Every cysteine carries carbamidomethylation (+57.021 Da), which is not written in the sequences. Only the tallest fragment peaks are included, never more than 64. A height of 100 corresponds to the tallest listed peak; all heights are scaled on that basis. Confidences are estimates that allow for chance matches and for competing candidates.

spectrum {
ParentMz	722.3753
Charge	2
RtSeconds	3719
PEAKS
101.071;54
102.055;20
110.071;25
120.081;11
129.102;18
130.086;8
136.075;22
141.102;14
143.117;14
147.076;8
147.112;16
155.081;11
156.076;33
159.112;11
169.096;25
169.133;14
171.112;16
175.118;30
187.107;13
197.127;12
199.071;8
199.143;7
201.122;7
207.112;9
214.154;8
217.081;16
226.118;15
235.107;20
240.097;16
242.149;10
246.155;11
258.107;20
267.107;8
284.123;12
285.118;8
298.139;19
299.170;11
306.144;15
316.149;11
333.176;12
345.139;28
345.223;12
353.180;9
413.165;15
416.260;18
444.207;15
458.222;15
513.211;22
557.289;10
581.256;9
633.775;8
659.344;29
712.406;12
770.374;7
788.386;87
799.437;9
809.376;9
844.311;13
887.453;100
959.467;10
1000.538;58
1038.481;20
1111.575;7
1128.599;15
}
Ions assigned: 101.071 Imm-Q; 102.055 Imm-E; 143.117 int GI-CO; 159.112 a2; 169.096 b2-H2O; 171.112 int GI; 175.118 y1; 187.107 b2; 199.071 int SE-H2O; 214.154 int QL-CO; 217.081 int SE; 240.097 int EQ-H2O; 242.149 int QL; 258.107 int EQ; 298.139 b3-H2O; 316.149 b3; 345.139 int SEQ; 345.223 y3; 416.260 y4; 444.207 b4; 458.222 int SEQL; 557.289 b5; 659.344 y6; 770.374 y7-H2O; 788.386 y7; 887.453 y8; 1000.538 y9; 1111.575 y10-NH3; 1128.599 y10
Best match: VSEQLVENEAGIR
Probability: 99%
Next best: none
Modifications: none; Precursor error: -0.3 ppm; Intensity explained: 60%; Backbone bonds with an ion: 9 of 12; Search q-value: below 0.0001; Source protein: Interferon regulatory factor 3 (irf3, A0A671YGR0); Location: 278-290; Residues whose order the peaks leave open: V1-S2, N8-E9, G11-I12

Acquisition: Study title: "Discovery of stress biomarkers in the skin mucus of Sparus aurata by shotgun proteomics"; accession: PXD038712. Sample species: Sparus aurata. Sample conditions: material: skin mucus; treatment: hypoxia. Proteins were digested with trypsin. Acquired on Q Exactive.